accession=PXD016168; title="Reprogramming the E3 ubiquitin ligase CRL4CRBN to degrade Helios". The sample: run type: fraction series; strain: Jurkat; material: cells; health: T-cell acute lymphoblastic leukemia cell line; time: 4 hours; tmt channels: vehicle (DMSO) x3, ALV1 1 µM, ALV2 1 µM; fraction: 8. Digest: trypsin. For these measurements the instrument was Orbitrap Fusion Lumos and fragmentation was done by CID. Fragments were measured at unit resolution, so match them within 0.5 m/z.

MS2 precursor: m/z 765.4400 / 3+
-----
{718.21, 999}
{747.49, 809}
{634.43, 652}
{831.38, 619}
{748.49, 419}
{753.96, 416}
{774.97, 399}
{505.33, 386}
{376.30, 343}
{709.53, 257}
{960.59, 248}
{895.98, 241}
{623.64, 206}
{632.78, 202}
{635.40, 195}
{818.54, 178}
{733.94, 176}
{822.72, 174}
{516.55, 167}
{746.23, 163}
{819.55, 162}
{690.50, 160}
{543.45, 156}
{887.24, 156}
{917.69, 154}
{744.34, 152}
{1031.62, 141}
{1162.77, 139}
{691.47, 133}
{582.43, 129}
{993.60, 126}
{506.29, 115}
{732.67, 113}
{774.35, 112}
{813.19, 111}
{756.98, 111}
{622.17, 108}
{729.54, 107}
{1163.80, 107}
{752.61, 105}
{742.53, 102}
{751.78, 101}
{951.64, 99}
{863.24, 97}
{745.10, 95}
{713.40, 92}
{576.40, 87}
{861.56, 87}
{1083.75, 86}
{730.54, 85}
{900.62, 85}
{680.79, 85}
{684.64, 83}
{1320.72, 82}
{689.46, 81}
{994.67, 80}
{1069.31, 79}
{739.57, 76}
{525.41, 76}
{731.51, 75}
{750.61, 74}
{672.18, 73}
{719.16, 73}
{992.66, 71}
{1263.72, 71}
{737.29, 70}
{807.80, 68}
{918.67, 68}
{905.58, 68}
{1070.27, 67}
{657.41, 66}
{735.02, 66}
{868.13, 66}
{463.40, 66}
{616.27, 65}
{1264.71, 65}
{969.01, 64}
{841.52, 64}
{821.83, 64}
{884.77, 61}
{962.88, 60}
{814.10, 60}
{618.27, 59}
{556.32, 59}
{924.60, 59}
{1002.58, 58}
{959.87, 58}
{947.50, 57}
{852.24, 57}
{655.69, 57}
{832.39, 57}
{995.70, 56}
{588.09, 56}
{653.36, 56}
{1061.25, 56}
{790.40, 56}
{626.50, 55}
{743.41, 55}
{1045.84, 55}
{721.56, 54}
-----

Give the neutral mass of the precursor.
(m/z − 1.00728) × 3 = 2293.298 Da.

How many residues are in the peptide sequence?
Residue count: 17.

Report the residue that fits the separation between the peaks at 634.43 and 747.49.
Here the gap is 113.06, a match for leucine or isoleucine (L/I) with its residue mass of 113.08.

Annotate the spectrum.
- y1 +K[TMT6plex], 376.30
- y2 +E, 505.33
- y3 +E, 634.43
- y4 +I, 747.49
- y6 +GI, 917.69
- y7 +N, 1031.62
- b3 +[TMT6plex]-SIL, 543.45
- b4 +F, 690.50
- b5 +Q, 818.54
- b6 +S, 905.58
- b7 +S, 992.66
- b9 +GL, 1162.77
- b10 +T, 1263.72
- b11^2 +N, 689.46
- b12^2 +G, 718.21
- b14^2 +II, 831.38
- y7^2 or b8-H2O^2, 516.55
- y9^2 or b10-H2O^2, 623.64
- y2 isotope, 506.29
- y3 isotope, 635.40
- y4 isotope, 748.49
- y6 isotope, 918.67
- b9 isotope, 1163.80
- b10 isotope, 1264.71

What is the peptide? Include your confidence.
1. [TMT6plex]-SILFQSSGLTNGIIEEK[TMT6plex]: 99%

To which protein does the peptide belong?
Guanine nucleotide-binding protein-like 3 (GNL3, Q9BVP2), residues 451 to 467.

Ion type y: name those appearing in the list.
y1, y2, y3, y4, y6 and y7.